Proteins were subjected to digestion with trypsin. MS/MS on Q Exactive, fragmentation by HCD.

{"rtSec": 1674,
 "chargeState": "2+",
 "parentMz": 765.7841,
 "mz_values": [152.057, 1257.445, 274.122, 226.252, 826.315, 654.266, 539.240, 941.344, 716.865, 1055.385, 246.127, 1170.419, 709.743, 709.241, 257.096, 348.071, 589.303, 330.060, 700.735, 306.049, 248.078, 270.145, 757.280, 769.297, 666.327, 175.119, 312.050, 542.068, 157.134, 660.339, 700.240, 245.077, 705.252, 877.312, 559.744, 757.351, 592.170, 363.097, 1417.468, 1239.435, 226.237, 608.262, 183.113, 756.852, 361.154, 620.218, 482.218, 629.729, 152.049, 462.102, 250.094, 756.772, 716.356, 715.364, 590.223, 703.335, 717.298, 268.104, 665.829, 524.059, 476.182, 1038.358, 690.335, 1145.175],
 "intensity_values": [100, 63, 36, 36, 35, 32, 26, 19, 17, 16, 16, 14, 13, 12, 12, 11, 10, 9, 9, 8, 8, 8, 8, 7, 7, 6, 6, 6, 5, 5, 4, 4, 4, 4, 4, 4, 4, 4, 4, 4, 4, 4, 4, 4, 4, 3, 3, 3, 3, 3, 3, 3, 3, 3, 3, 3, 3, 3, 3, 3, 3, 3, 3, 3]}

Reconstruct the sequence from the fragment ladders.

The neutral mass of the precursor (m/z 765.7841, 2+) is 1529.554 Da.

We read the y series from the C-terminus, starting from water plus a proton (19.018):
y1 175.119: +156.101 = R
y3 482.218: +307.099 = a gap that could be C(+57.02) + F
y4 539.240: +57.022 = G
y5 654.266: +115.026 = perhaps D
y6 769.297: +115.031 = D
y7 826.315: +57.018 = G
y8 941.344: +115.029 = D
y9 1055.385: +114.041 = N
y10 1170.419: +115.034 = D
y11 1257.445: +87.026 = S
y12 1417.468: +160.023 = C(+57.02)
Between the last y ion and the whole peptide (MH+): 113.09 = L/I

From the N-terminus, the b series, with one proton (1.007) as its origin:
b2 274.122: +273.115 = a gap that could be C(+57.02) + L/I, or S + W
b3 361.154: +87.032 = S
b4 476.182: +115.028 = D
b5 590.223: +114.041 = N
b6 705.252: +115.029 = D

Partial sequence: LC[Carbamidomethyl]SDNDGD[gap 115.026]G[gap 307.099]R. Any L could be I.

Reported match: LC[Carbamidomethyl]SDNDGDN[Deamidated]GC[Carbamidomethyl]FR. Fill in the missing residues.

N[Deamidated] accounts for the 115.026 gap (calc. 115.027).
C[Carbamidomethyl]F accounts for the 307.099 gap (calc. 307.099).
Whole peptide: calculated 1529.551 Da, measured 1529.554.

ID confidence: very high, 99%
Fragment annotation: y1 at 175.119, y3 at 482.218, y4 at 539.240, y5 at 654.266, y6 at 769.297, y7 at 826.315, y8 at 941.344, y9 at 1055.385, y10 at 1170.419, y11 at 1257.445, y12 at 1417.468, y12(2+) at 709.241, b2 at 274.122, b3 at 361.154, b4 at 476.182, b5 at 590.223, b6 at 705.252, y9-NH3 at 1038.358, y11-H2O at 1239.435, y11-H2O(2+) at 620.218, y12-H2O(2+) at 700.240, y12-NH3(2+) at 700.735, a2 at 246.127, prec-H2O(2+) at 756.772, int(C[Carbamidomethyl]SD) at 363.097, y12(2+) iso1 at 709.743